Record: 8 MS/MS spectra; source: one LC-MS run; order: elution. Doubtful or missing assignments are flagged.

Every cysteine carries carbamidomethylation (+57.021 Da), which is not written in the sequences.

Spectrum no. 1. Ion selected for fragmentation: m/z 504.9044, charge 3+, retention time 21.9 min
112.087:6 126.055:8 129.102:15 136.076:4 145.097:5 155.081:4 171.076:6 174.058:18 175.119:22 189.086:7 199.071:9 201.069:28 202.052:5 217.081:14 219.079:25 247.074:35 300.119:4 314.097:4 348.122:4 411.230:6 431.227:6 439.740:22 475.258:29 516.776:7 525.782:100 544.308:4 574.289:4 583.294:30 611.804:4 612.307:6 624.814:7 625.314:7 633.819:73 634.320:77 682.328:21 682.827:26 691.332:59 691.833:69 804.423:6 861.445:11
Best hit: MDTDTAGPYSK[Trimethyl]ER
Confidence: 0.85
Lower-ranked matches: other - 0.15
Elemental formula: C63H101N17O24S; Error: -0.8 ppm; Cleavages seen: 8 of 12; Residues the ladder does not order: P8-E12
Marked peaks:
* 112.09 = R-NH3 immonium
* 136.08 = Y immonium
* 155.08 = internal GP
* 175.12 = y(1)
* 189.09 = internal DT-CO
* 199.07 = internal DT-H2O
* 217.08 = internal DT
* 219.08 = a(2)
* 247.07 = b(2)
* 348.12 = b(3)
* 411.23 = y(6)^2
* 431.23 = y(7)-NH3^2
* 439.74 = y(7)^2
* 475.26 = y(8)^2
* 516.78 = y(9)-H2O^2
* 525.78 = y(9)^2
* 544.31 = y(4)-NH3
* 574.29 = y(10)-H2O^2
* 583.29 = y(10)^2
* 624.81 = y(11)-H2O^2
* 625.31 = y(11)-H2O^2 13C
* 633.82 = y(11)^2
* 634.32 = y(11)^2 13C
* 682.33 = y(12)-H2O^2
* 682.83 = y(12)-H2O^2 13C
* 691.33 = y(12)^2
* 691.83 = y(12)^2 13C
* 804.42 = y(6)-NH3
* 861.45 = y(7)-NH3

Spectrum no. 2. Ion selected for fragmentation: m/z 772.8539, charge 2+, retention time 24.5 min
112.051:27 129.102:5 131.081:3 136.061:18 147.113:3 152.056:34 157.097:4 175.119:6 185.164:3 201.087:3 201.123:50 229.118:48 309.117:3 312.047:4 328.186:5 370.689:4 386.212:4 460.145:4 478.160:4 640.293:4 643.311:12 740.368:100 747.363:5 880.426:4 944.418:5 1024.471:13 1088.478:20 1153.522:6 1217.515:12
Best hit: DIVEGSGM[Oxidation]PP[Oxidation]SGPGGR
Confidence: 0.40
Lower-ranked matches: DIVEGSGM[Oxidation]PPSGP[Oxidation]GGR - 0.30; other - 0.30
Same sequence; the site is what is uncertain.
Marked peaks, assuming the first:
* 175.12 = y(1)
* 201.09 = internal P[Oxidation]S
* 201.12 = a(2)
* 229.12 = b(2)
* 328.19 = b(3)
* 370.69 = y(8)^2
* 386.21 = y(4)
* 640.29 = b(7)-H2O
* 643.31 = y(7)
* 740.37 = y(8)
* 880.43 = y(10)-CH4SO
* 944.42 = y(10)
* 1088.48 = y(12)
* 1153.52 = y(13)-CH4SO
* 1217.52 = y(13)

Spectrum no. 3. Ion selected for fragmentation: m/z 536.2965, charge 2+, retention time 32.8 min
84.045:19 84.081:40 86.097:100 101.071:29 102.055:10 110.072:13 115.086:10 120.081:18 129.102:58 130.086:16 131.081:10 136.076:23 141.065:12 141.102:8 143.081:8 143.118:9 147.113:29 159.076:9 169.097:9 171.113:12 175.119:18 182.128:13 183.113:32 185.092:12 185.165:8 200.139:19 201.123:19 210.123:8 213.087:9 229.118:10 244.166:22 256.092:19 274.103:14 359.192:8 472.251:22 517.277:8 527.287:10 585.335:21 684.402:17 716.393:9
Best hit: GTDIVLGGNPK as its M+1 isotope
Confidence: 0.99
Lower-ranked matches: none
Elemental formula: C46H79N13O16; Cleavages seen: 7 of 10; Residues the ladder does not order: G1-T2, G7-N9
Marked peaks:
* 84.08 = K-NH3 immonium
* 86.10 = L/I immonium
* 129.10 = y(1)-H2O
* 130.09 = y(1)-NH3
* 131.08 = a(2)
* 141.07 = b(2)-H2O
* 143.12 = internal LG-CO
* 147.11 = y(1)
* 159.08 = b(2)
* 171.11 = internal LG
* 201.12 = internal DI-CO
* 229.12 = internal DI
* 244.17 = y(2)
* 256.09 = b(3)-H2O
* 274.10 = b(3)
* 472.25 = y(5)
* 527.29 = precursor-NH3^2
* 585.34 = y(6)
* 684.40 = y(7)

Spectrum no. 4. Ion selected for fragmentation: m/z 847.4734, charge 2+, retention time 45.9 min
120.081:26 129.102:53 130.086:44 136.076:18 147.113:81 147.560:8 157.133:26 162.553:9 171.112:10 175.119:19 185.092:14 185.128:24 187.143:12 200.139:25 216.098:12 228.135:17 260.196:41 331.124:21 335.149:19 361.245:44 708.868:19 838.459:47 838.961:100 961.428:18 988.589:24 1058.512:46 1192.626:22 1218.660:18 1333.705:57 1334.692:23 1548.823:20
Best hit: QVSYK[Trimethyl]VIQTEDTIK
Confidence: 0.35
Lower-ranked matches: other - 0.65
Marked peaks:
* 129.10 = y(1)-H2O
* 130.09 = y(1)-NH3
* 136.08 = Y immonium
* 147.11 = y(1)
* 200.14 = a(2)
* 228.14 = b(2)
* 260.20 = y(2)
* 361.25 = y(3)
* 708.87 = b(12)-H2O^2
* 838.46 = precursor-H2O^2
* 838.96 = precursor-NH3^2
* 988.59 = b(8)
* 1218.66 = b(10)
* 1333.71 = b(11)

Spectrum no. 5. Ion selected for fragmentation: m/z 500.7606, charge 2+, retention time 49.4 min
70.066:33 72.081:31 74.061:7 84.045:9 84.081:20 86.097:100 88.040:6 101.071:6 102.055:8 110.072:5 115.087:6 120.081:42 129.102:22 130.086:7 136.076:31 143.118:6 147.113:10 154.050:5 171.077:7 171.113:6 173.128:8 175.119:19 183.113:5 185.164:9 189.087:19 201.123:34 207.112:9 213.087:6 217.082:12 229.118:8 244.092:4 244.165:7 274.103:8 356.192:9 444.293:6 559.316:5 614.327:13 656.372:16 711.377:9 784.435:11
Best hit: DLDPDVLGR as its M+1 isotope
Confidence: 0.85
Lower-ranked matches: other - 0.15
Elemental formula: C42H70N12O16; Cleavages seen: 5 of 8; Residues the ladder does not order: D1-L2, V6-G8
Marked peaks:
* 70.07 = P immonium
* 72.08 = V immonium
* 86.10 = L/I immonium
* 88.04 = a(1)
* 143.12 = internal LG-CO
* 171.11 = internal LG
* 175.12 = y(1)
* 201.12 = a(2)
* 213.09 = internal DP
* 229.12 = b(2)
* 444.29 = y(4)
* 559.32 = y(5)
* 656.37 = y(6)

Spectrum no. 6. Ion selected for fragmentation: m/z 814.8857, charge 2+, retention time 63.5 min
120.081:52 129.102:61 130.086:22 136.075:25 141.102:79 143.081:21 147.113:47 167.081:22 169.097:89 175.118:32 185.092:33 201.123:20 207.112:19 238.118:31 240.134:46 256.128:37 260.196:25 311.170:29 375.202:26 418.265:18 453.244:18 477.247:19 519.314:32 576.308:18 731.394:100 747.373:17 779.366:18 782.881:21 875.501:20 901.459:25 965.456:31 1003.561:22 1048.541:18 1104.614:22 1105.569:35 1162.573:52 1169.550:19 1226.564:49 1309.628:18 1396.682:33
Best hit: APSFGGFSM[Oxidation]PDTSALK
Confidence: 0.75
Lower-ranked matches: other - 0.25
Marked peaks:
* 120.08 = F immonium
* 129.10 = y(1)-H2O
* 130.09 = y(1)-NH3
* 141.10 = a(2)
* 147.11 = y(1)
* 167.08 = internal PS-H2O
* 169.10 = b(2)
* 185.09 = internal PS
* 238.12 = b(3)-H2O
* 256.13 = b(3)
* 260.20 = y(2)
* 418.27 = y(4)
* 519.31 = y(5)
* 731.39 = y(7)
* 779.37 = y(15)^2
* 782.88 = precursor-CH4SO^2
* 901.46 = y(9)-CH4SO
* 965.46 = y(9)
* 1162.57 = y(12)-CH4SO
* 1169.55 = y(11)
* 1226.56 = y(12)

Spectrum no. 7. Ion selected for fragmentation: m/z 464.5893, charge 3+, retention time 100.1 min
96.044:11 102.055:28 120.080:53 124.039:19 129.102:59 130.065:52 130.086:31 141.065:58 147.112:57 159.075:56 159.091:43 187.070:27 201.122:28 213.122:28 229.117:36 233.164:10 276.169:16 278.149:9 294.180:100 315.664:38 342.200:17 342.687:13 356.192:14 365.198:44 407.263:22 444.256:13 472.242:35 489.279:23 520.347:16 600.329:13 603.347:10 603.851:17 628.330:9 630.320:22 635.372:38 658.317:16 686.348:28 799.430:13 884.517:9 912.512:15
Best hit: GEDK[Trimethyl]WVDLIFK
Confidence: 0.85
Lower-ranked matches: other - 0.15
Elemental formula: C67H102N14O18; Error: -2.6 ppm; Cleavages seen: 8 of 10; Residues the ladder does not order: G1-E2, D3-K4
Marked peaks:
* 102.06 = E immonium
* 120.08 = F immonium
* 129.10 = y(1)-H2O
* 130.09 = y(1)-NH3
* 147.11 = y(1)
* 159.08 = a(2)
* 159.09 = W immonium
* 187.07 = b(2)
* 201.12 = internal DL-CO
* 229.12 = internal DL
* 276.17 = y(2)-H2O
* 294.18 = y(2)
* 342.20 = internal DLI
* 407.26 = y(3)
* 472.24 = b(4)
* 520.35 = y(4)
* 603.35 = y(9)^2
* 630.32 = a(5)
* 635.37 = y(5)
* 658.32 = b(5)

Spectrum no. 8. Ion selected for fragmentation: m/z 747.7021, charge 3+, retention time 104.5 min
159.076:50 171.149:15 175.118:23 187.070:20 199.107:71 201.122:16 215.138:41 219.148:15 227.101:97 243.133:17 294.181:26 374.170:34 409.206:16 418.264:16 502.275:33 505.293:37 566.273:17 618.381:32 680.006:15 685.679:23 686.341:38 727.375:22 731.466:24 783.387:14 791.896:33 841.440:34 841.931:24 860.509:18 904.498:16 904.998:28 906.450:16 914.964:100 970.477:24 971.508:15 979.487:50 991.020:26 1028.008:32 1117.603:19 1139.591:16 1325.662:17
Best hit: DAPEFVEQSVEQEILSTGIK, carrying a sodium ion in place of a proton (+21.982 Da) at an undetermined site
Confidence: 0.90
Lower-ranked matches: none
Marked peaks:
* 159.08 = a(2)
* 187.07 = b(2)
* 199.11 = internal PE-CO
* 201.12 = y(4)-NH3^2
* 215.14 = internal EI-CO
* 227.10 = internal PE
* 243.13 = internal EI
* 374.17 = internal PEF
* 418.26 = y(4)
* 505.29 = y(5)
* 618.38 = y(6)
* 685.68 = y(18)^3
* 727.38 = y(13)^2
* 731.47 = y(7)
* 783.39 = y(14)-NH3^2
* 791.90 = y(14)^2
* 841.44 = y(15)^2
* 860.51 = y(8)
* 906.45 = y(16)-NH3^2
* 914.96 = y(16)^2
* 970.48 = y(17)-H2O^2
* 979.49 = y(17)^2
* 1028.01 = y(18)^2
* 1139.59 = y(10)

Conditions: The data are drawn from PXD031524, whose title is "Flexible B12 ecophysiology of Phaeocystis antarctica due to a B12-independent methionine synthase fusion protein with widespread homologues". The sample under study is from Phaeocystis antarctica. Digestion: trypsin. Instrument: Q Exactive.